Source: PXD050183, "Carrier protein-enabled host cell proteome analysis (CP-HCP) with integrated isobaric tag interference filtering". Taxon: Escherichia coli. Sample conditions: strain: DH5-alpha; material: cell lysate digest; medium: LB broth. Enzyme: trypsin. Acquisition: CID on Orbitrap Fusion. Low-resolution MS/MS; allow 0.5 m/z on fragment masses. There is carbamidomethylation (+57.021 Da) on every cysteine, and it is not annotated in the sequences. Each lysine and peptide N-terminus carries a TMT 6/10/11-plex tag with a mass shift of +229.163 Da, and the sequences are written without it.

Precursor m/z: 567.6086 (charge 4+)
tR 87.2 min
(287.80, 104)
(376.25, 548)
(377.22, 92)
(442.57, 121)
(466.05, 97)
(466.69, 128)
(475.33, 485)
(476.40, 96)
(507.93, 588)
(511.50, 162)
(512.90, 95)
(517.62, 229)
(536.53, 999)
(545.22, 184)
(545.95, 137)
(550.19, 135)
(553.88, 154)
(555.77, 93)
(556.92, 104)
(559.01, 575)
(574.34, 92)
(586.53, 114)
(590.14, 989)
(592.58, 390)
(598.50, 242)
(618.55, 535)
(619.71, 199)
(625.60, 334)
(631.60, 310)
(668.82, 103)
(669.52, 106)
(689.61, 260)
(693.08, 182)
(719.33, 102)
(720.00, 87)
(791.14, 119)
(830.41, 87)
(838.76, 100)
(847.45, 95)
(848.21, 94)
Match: SAESILTTGPVVPVIVVK
Assignment confidence: 0.99
Other possibilities: nothing close
PTMs: only the fixed ones
Explained intensity: 51%
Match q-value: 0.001
Organism: Escherichia coli
Observed mass: 2266.405 Da
Specificity: one end was not made by the enzyme
Assignments: y3 2+ 287.80, y1 376.25, y1 iso1 377.22, y6 2+ 442.57, y2 475.33, y2 iso1 476.40, b9-H2O 2+ 536.53, b9 2+ 545.22, y3 574.34, y9 2+ 590.14, y10 2+ 618.55, y11 2+ 668.82, b12 2+ 693.08, y12 2+ 719.33, b14 2+ 791.14, b6 830.41, b15 2+ 847.45